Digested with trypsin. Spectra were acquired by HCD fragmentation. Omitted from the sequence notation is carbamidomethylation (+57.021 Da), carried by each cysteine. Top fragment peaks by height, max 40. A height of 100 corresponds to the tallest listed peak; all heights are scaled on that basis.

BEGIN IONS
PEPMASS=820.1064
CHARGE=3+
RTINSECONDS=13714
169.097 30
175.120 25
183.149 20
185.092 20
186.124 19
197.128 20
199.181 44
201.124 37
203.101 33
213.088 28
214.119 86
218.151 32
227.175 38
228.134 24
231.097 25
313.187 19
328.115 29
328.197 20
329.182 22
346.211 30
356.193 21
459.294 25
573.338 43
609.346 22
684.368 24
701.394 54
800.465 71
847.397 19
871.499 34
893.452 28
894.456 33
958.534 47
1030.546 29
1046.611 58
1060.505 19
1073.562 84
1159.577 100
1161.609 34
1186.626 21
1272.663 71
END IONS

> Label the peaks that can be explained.
1159.577 b10 | 214.119 b2 | 1073.562 y10 | 1272.663 b11 | 800.465 y7 | 701.394 y6 | 958.534 y9 | 199.181 internal LL-CO | 573.338 y5 | 227.175 internal LL | 201.124 y2-NH3 | 871.499 y8 | 218.151 y2 | 346.211 y3 | 1030.546 b9 | 459.294 y4 | 228.134 internal VQ | 684.368 y6-NH3 | 329.182 y3-NH3 | 356.193 internal QNL | 328.197 y3-H2O | 186.124 a2 | 313.187 b3

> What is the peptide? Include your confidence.
VNVTLRESMELLDSAVQNLQAK - 99%

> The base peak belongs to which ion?
The peak at m/z 1159.577 comes from b10, that is, the first 10 residues (VNVTLRESME), charge 1+.

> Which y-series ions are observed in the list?
y2, y3, y4, y5, y6, y7, y8, y9 and y10.

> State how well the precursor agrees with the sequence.
The calculated m/z comes out at 820.1039, for an error of +3.1 ppm.

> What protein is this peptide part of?
Cytochrome P450 1B1 (CYP1B1, Q16678), residues 518 to 539.